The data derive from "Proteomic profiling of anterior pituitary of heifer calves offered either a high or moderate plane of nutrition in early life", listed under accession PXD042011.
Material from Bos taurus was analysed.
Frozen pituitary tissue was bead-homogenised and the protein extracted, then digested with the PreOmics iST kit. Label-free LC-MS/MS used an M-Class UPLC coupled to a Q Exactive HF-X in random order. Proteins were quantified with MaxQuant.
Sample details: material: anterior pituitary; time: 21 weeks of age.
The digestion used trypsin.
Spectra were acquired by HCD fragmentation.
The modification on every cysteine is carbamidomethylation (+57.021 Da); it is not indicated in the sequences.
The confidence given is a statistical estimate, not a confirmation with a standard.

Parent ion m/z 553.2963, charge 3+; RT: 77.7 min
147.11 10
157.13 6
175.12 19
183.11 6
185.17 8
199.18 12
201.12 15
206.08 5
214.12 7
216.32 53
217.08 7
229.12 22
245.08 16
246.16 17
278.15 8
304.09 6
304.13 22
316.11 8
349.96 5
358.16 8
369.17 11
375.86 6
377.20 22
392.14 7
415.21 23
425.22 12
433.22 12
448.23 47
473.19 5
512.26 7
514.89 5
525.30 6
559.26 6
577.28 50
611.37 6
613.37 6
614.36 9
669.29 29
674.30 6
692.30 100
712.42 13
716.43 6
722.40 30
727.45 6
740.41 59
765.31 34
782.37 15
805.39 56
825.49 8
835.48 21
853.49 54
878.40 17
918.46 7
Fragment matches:
175.12	y1 +R
246.16	y2 +A
377.20	y3 +M
448.23	y4 +A
577.28	y5 +E
692.30	y6 +D
805.39	y7 +L
433.22	b3 +EFR
740.41	b6 +PPL
853.49	b7 +I
559.26	y5-H2O
674.30	y6-H2O
415.21	b3-H2O
512.26	b4-H2O
722.40	b6-H2O
835.48	b7-H2O
712.42	a6
201.12	LD-CO internal
217.08	DE-CO internal
229.12	LD internal
245.08	DE internal
316.11	DEA internal
358.16	LDE internal
Proposed sequence: EFRPPLILDEAMAR - 99%
Mods: none
Elemental formula: C74H120N20O21S
Explained intensity: 64%
Cleavages seen: 9 of 13
Protein's organism: Bos taurus
Stretches of unproven order: E1-R3, P4-L6